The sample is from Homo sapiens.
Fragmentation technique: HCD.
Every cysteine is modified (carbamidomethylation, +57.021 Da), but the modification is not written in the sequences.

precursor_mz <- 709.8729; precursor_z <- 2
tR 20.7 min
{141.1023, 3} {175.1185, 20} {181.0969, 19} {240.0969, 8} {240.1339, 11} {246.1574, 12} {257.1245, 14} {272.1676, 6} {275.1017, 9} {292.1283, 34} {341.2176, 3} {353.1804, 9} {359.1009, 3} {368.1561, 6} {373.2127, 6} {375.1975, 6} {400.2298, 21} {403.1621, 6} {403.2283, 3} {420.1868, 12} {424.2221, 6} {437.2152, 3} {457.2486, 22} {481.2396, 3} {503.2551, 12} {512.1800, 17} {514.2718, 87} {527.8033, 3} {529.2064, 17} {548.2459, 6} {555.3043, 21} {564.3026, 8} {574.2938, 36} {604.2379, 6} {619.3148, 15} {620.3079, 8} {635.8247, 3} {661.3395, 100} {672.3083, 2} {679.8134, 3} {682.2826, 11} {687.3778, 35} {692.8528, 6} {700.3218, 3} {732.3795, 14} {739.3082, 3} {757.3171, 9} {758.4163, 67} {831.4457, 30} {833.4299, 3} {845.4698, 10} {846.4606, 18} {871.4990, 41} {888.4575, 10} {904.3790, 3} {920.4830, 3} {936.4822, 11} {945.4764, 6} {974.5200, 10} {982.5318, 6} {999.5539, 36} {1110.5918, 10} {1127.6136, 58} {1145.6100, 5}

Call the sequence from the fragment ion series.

Precursor at m/z 709.8729 and 2+, hence neutral mass 1417.731 Da.

The y ions, taken from the C-terminus, build up from water plus a proton (19.018):
y1 175.1185: +156.1007 = R
y2 246.1574: +71.0389 = A
y3 375.1975: +129.0401 = E
y4 503.2551: +128.0576 = Q
y5 574.2938: +71.0387 = A
y6 687.3778: +113.0840 = L/I
y7 758.4163: +71.0385 = A
y8 871.4990: +113.0827 = L/I
y9 999.5539: +128.0549 = Q
y10 1127.6136: +128.0597 = Q
Gap between the last y ion and the whole peptide (MH+): 291.12 = maybe Q + Y; order not shown

b series, read from the N-terminus, beginning at a proton (1.007):
b2 292.1283: +291.1210 = maybe Q + Y; order not shown
b3 420.1868: +128.0585 = Q
b4 548.2459: +128.0591 = Q

That gives [291.1210]QQLALAQEAR; these steps do not settle the rest. Read L as L or I.

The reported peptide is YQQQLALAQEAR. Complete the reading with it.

291.1210: YQ, 291.122 by calculation
Total: 1417.731 Da calculated, 1417.731 Da from the precursor.

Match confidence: 99%
Peaks accounted for: y1 175.1185, y2 246.1574, internal QQ 257.1245, b2-17 275.1017, b2 292.1283, y3 375.1975, b3-17 403.1621, b3 420.1868, y4 503.2551, b4 548.2459, y10-18^2 555.3043, y5 574.2938, y6 687.3778, y7 758.4163, y8 871.4990, y9-17 982.5318, y9 999.5539, y10-17 1110.5918, y10 1127.6136